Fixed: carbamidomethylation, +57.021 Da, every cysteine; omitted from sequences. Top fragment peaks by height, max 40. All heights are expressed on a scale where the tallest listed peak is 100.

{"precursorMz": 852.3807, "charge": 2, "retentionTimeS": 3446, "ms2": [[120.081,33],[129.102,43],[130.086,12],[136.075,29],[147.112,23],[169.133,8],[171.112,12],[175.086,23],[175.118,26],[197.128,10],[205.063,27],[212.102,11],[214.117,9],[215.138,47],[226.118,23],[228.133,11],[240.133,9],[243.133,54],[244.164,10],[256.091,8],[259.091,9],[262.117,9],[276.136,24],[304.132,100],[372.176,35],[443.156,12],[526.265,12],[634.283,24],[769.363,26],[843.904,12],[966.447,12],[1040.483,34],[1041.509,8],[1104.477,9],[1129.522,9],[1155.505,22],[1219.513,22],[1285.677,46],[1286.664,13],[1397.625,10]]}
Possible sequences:
- LEELDSTM[Oxidation]GWTYSR (confident)
Modifications: oxidation on M8 | Share of listed intensity explained: 37% | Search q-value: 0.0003 | Stretches of unproven order: L1-E2, S6-M8, G9-W10, T11-S13
Assigned peaks: 136.075 = Imm-Y, 175.118 = y1, 215.138 = a2, 243.133 = b2, 372.176 = b3, 526.265 = y4, 769.363 = y6, 1040.483 = y9-CH4SO, 1104.477 = y9, 1155.505 = y10-CH4SO, 1219.513 = y10, 1397.625 = y12-CH4SO

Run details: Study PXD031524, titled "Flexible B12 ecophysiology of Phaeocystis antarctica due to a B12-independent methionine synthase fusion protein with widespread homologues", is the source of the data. The sample under study is from Phaeocystis antarctica. Protease used: trypsin. The instrument in this experiment was Q Exactive.